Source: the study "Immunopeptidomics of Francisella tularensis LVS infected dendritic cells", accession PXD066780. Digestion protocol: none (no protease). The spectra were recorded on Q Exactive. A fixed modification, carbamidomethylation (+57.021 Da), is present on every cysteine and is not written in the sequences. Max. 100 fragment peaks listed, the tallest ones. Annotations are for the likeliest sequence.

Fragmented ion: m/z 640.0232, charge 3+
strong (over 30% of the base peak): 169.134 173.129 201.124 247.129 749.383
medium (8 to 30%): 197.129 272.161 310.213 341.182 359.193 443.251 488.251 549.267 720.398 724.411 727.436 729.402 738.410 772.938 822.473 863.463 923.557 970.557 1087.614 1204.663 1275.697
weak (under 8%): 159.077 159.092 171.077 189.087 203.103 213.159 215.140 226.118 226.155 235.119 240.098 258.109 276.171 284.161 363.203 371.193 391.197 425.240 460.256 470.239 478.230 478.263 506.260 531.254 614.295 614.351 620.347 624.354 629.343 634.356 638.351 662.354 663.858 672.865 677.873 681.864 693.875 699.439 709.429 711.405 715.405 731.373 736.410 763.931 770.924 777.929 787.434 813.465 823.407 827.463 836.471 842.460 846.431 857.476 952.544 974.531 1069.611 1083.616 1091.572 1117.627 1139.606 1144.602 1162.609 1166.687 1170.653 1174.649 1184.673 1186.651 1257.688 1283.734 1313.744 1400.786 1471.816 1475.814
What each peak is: {"247.129": "y2", "443.251": "y4", "201.124": "b2", "272.161": "b3", "359.193": "b4", "506.260": "b5", "634.356": "b6", "749.383": "b7", "846.431": "b8", "974.531": "b9", "1087.614": "b10", "1174.649": "b11", "1275.697": "b12", "638.351": "b12 2+", "681.864": "b13 2+", "1475.814": "b14", "738.410": "b14 2+", "836.471": "b16 2+", "425.240": "y4-H2O", "341.182": "b4-H2O", "488.251": "b5-H2O", "731.373": "b7-H2O", "1069.611": "b10-H2O", "1257.688": "b12-H2O", "629.343": "b12-H2O 2+", "672.865": "b13-H2O 2+", "729.402": "b14-H2O 2+", "777.929": "b15-H2O 2+", "827.463": "b16-H2O 2+", "173.129": "a2", "478.263": "a5", "159.077": "int(AS)", "169.134": "int(PV-CO)", "171.077": "int(ST-H2O)", "189.087": "int(ST)", "197.129": "int(PV)", "213.159": "int(VL)", "226.155": "int(PK)", "276.171": "int(FK)", "310.213": "int(LPV)", "363.203": "int(SFK)", "391.197": "int(FKD)", "478.230": "int(SFKD)", "614.351": "int(PKISTS)"}
Possible identities:
#1 SIASFKDPKISTSLPVLD (confident)
Calculated mass: 1917.0459 Da; Mass error: +1.0 ppm; Explained intensity: 67%; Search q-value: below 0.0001; Source protein: Plastin-2 (Lcp1, Q61233); Location: 537-554; Taxon: Mus musculus; Neutral mass: 1917.048 Da